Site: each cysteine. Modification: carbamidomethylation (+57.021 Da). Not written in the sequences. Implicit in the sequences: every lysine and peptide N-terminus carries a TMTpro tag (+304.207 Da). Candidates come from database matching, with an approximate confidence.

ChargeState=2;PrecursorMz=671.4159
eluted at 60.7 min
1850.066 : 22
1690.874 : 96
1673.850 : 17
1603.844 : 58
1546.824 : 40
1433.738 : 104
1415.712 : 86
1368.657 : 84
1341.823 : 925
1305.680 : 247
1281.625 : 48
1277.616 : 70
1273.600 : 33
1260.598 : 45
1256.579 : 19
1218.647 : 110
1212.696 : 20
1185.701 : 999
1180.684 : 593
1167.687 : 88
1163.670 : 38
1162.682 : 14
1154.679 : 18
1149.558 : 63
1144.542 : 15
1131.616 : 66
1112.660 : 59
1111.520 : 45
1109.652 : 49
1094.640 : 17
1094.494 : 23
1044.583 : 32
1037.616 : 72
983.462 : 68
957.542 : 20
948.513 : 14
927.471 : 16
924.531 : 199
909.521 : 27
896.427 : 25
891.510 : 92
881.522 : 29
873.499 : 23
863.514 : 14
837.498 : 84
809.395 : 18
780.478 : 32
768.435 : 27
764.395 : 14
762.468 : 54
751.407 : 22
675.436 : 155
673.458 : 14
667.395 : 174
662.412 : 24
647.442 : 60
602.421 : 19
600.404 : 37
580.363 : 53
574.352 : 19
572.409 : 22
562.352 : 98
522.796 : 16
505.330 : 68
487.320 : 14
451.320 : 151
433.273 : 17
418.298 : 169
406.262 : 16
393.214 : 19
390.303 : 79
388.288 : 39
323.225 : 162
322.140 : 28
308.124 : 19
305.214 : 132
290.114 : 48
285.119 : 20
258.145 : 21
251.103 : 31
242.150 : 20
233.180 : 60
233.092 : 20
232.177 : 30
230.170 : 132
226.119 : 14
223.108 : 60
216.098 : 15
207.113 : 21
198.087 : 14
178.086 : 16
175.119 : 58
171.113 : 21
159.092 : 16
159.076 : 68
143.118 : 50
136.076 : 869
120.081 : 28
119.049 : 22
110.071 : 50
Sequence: LSGISEK - 50% / ISGLSEK - 50%
Marked peaks, taking the likeliest candidate: 451.320 y1+, 580.363 y2+, 667.395 y3+, 780.478 y4+, 837.498 y5+, 924.531 y6+, 418.298 b1+, 505.330 b2+, 562.352 b3+, 675.436 b4+, 762.468 b5+, 891.510 b6+, 487.320 b2-H2O+, 873.499 b6-H2O+, 390.303 a1+, 647.442 a4+, 863.514 a6+, 662.412 parent-H2O++, 1341.823 parent+, 305.214 cleaved tag

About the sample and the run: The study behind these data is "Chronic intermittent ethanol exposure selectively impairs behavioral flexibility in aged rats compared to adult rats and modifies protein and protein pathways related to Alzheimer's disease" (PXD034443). The origin of the sample is Rattus norvegicus. The sample: material: hippocampus; time: young adult (8 weeks old at start); tmt mix: ethanol gavage and water gavage rats; fraction: 8. Enzyme used for proteolysis: trypsin. Tandem mass spectra were obtained on Q Exactive HF.